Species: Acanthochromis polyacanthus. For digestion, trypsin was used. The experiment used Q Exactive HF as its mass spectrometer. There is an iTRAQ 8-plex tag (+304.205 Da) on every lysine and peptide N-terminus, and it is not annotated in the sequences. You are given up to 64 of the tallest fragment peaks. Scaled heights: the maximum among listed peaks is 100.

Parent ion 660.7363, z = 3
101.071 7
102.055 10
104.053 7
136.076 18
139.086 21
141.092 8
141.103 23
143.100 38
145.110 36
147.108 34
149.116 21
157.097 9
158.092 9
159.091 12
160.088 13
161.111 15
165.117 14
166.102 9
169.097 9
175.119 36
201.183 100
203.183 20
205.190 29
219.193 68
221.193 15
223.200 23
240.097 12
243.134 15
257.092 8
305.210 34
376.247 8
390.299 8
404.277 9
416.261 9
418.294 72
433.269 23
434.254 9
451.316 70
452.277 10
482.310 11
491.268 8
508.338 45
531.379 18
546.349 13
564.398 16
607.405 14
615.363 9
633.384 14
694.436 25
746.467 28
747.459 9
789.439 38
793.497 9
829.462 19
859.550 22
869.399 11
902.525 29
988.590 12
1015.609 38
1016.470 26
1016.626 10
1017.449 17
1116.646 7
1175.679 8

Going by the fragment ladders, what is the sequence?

Neutral mass 1979.187 Da (precursor m/z 660.7363, 3+).

Take water plus a proton (19.018) as the start and read the y series from the C-terminus:
y1 451.316: +432.298 = K(+304.21)
y2 508.338: +57.022 = G
y3 607.405: +99.067 = V
y4 694.436: +87.031 = S
y5 793.497: +99.061 = V
From the final y ion to the full peptide (MH+): 1186.70 = a stretch that the mass alone does not identify

The b ions, taken from the N-terminus, build up from a proton (1.007):
b1 418.294: +417.287 = L/I with the terminal +304.21
b2 546.349: +128.055 = Q
b3 633.384: +87.035 = S
b4 746.467: +113.083 = L/I
b5 859.550: +113.083 = L/I
b6 988.590: +129.040 = E
b7 1116.646: +128.056 = Q

Given the precursor mass, the b ion at 1116.646 and the y ion at 793.497 break bonds that are 71.06 apart: A

The match is LQSILEQAVSVGK (calculated mass 1979.188 Da). These steps cannot tell L from I.

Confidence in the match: near certain, 99%
Fragment assignments: 418.294 = b1, 451.316 = y1, 508.338 = y2, 305.210 = tag ion, 746.467 = b4, 694.436 = y4, 859.550 = b5, 633.384 = b3, 607.405 = y3, 546.349 = b2, 988.590 = b6, 102.055 = E immonium, 793.497 = y5, 390.299 = a1, 1116.646 = b7, 101.071 = Q immonium